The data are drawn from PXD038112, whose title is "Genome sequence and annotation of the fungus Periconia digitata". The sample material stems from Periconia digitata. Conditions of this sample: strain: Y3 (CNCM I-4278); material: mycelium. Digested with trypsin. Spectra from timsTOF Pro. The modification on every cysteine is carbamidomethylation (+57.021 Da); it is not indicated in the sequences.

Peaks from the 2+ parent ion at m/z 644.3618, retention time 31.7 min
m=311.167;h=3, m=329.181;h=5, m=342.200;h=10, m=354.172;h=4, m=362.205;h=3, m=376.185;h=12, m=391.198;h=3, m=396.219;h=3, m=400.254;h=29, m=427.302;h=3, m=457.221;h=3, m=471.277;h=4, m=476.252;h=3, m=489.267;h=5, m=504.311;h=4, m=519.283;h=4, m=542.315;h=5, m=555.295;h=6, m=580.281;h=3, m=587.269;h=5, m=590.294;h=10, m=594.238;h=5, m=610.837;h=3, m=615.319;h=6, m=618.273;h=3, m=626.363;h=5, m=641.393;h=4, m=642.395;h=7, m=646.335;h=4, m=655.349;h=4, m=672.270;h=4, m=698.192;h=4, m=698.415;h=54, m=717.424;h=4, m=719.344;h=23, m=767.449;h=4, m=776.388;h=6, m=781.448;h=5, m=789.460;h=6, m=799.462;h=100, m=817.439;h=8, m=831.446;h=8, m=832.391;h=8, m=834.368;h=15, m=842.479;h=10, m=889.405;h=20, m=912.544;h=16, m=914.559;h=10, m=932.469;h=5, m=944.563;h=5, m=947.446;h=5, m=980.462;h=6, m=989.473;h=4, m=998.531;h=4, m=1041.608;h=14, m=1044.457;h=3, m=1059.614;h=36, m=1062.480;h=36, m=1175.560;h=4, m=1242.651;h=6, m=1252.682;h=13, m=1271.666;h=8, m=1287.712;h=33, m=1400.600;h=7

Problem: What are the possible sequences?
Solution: EVFLTGGLAPVGK, probability 99%

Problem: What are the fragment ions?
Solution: y4 (400.254), y7 (641.393), y8 (698.415), y9 (799.462), y10 (912.544), y11 (1059.614), b3 (376.185), b4 (489.267), b8 (817.439), y9-H2O (781.448), y11-H2O (1041.608), int. LTGG (329.181), int. FLT (362.205)